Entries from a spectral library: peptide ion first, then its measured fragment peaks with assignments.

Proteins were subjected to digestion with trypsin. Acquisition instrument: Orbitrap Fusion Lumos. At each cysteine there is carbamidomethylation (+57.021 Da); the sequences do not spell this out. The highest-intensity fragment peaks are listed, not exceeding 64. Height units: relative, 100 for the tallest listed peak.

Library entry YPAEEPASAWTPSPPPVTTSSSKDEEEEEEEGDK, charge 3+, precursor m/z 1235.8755
#1 x:126.054, i:7
#2 x:130.065, i:11
#3 x:136.076, i:10, ann:immonium Y
#4 x:147.112, i:8, ann:y1
#5 x:157.097, i:7, ann:internal-PS-CO
#6 x:159.091, i:14, ann:immonium W
#7 x:167.082, i:10, ann:internal-PS-H2O
#8 x:169.097, i:14, ann:internal-PA
#9 x:178.212, i:7
#10 x:185.092, i:10, ann:internal-PS
#11 x:233.127, i:12, ann:a2
#12 x:256.130, i:10, ann:internal-PAS
#13 x:259.092, i:11, ann:internal-EE
#14 x:261.123, i:15, ann:b2
#15 x:298.139, i:26, ann:internal-PAE
#16 x:309.156, i:10
#17 x:319.160, i:21, ann:y3
#18 x:327.167, i:11, ann:internal-PASA
#19 x:332.159, i:10, ann:b3
#20 x:363.239, i:7
#21 x:391.235, i:21, ann:internal-PPPV
#22 x:427.182, i:49, ann:internal-PAEE
#23 x:433.208, i:10, ann:a4
#24 x:448.202, i:19, ann:y4
#25 x:461.202, i:23, ann:b4
#26 x:485.250, i:8
#27 x:513.242, i:10, ann:internal-PASAW
#28 x:562.248, i:21, ann:a5
#29 x:577.245, i:16, ann:y5
#30 x:590.245, i:37, ann:b5
#31 x:595.270, i:8, ann:internal-PAEEPA
#32 x:596.281, i:15
#33 x:614.294, i:18, ann:internal-PASAWT
#34 x:616.269, i:7
#35 x:706.287, i:18, ann:y6
#36 x:735.335, i:8
#37 x:753.341, i:12
#38 x:758.338, i:9, ann:b7
#39 x:798.378, i:7
#40 x:835.326, i:14, ann:y7
#41 x:916.402, i:22, ann:b9
#42 x:964.375, i:7, ann:y8
#43 x:1074.474, i:11
#44 x:1086.943, i:8
#45 x:1093.423, i:9, ann:y9
#46 x:1111.484, i:22, ann:y20 2+
#47 x:1160.018, i:41, ann:y21 2+
#48 x:1160.503, i:100
#49 x:1161.475, i:18
#50 x:1185.531, i:11, ann:b11-H2O
#51 x:1203.535, i:23, ann:b11
#52 x:1222.460, i:17, ann:y10
#53 x:1337.489, i:17, ann:y11
#54 x:1387.609, i:9, ann:b13
#55 x:1639.642, i:8, ann:y14
#56 x:1929.772, i:11
#57 x:2075.831, i:8
#58 x:2125.899, i:18
#59 x:2203.946, i:17, ann:y20-H2O
#60 x:2222.939, i:91
#61 x:2300.986, i:22, ann:y21-H2O
#62 x:2407.023, i:14
#63 x:2503.086, i:21, ann:y23
#64 x:2604.117, i:8, ann:y24
Certainty: 99%

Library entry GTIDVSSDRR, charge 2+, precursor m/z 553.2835
#1 x:112.086, i:1, ann:immonium R-NH3
#2 x:129.102, i:2
#3 x:131.081, i:2, ann:a2
#4 x:159.076, i:3, ann:b2
#5 x:166.114, i:3
#6 x:169.133, i:1
#7 x:175.119, i:8, ann:y1
#8 x:197.128, i:1
#9 x:211.143, i:1
#10 x:229.118, i:2, ann:internal-ID
#11 x:254.149, i:3, ann:b3-H2O
#12 x:292.201, i:1
#13 x:310.658, i:1, ann:y5 2+
#14 x:312.155, i:2
#15 x:313.209, i:3, ann:y2-H2O
#16 x:329.182, i:1
#17 x:331.219, i:13, ann:y2
#18 x:351.187, i:1, ann:y6-H2O 2+
#19 x:387.187, i:5, ann:b4
#20 x:425.242, i:1
#21 x:440.210, i:3
#22 x:486.253, i:2, ann:b5
#23 x:516.252, i:1, ann:y4-NH3
#24 x:524.773, i:2, ann:y9 2+
#25 x:525.286, i:1
#26 x:545.265, i:1
#27 x:602.301, i:2, ann:y5-H2O
#28 x:603.283, i:7, ann:y5-NH3
#29 x:620.307, i:3, ann:y5
#30 x:702.355, i:4, ann:y6-NH3
#31 x:719.378, i:26, ann:y6
#32 x:774.371, i:1
#33 x:775.350, i:2, ann:b8
#34 x:816.394, i:1, ann:y7-H2O
#35 x:817.375, i:8, ann:y7-NH3
#36 x:834.400, i:3
#37 x:834.408, i:2, ann:y7
#38 x:931.449, i:2, ann:b9
#39 x:947.492, i:4, ann:y8
#40 x:949.453, i:4
#41 x:1061.531, i:2
#42 x:1087.548, i:9
#43 x:1105.557, i:100, ann:precursor
Certainty: 99%